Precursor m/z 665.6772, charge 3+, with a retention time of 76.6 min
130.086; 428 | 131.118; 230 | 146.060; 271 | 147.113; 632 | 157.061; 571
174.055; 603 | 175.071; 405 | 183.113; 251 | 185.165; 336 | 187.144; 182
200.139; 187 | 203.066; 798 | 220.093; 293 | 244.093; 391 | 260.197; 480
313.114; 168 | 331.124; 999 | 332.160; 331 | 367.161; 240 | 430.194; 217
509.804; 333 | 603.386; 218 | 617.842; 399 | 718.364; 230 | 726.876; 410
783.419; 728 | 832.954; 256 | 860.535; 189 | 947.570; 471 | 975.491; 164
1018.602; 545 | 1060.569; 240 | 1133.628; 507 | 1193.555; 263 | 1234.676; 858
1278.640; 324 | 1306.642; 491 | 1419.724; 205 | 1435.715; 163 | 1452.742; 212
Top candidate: SDQVLW(diox)TDASTRPFVIK
How sure: 0.90
PTMs: dioxidation on W6
Chemical formula: C89H139N23O29
Calculated mass: 1994.0109 Da
Error: -0.6 ppm
Bonds covered: 12 of 16
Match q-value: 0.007
Taxon: Cajanus cajan
Precursor neutral mass: 1994.010 Da
Order taken from the database: S1-D2, T11-R12, P13-V15
Fragment matches:
- y(1), 147.113
- y(2), 260.197
- y(5), 603.386
- y(7), 860.535
- y(8), 947.570
- y(9), 1018.602
- y(9)++, 509.804
- y(10), 1133.628
- y(11), 1234.676
- y(11)++, 617.842
- y(12), 1452.742
- y(12)++, 726.876
- y(13)++, 783.419
- y(14)++, 832.954
- b(2), 203.066
- b(3), 331.124
- b(4), 430.194
- y(1)-NH3, 130.086
- y(12)-NH3, 1435.715
- y(12)-NH3++, 718.364
- b(3)-H2O, 313.114
- a(2), 175.071
- int. DQ, 244.093
- int. LW(diox), 332.160

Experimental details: The analysed material came from Cajanus cajan. Recorded for this sample: material: leaf. The sample was digested using trypsin. The peptides were measured on Q Exactive HF.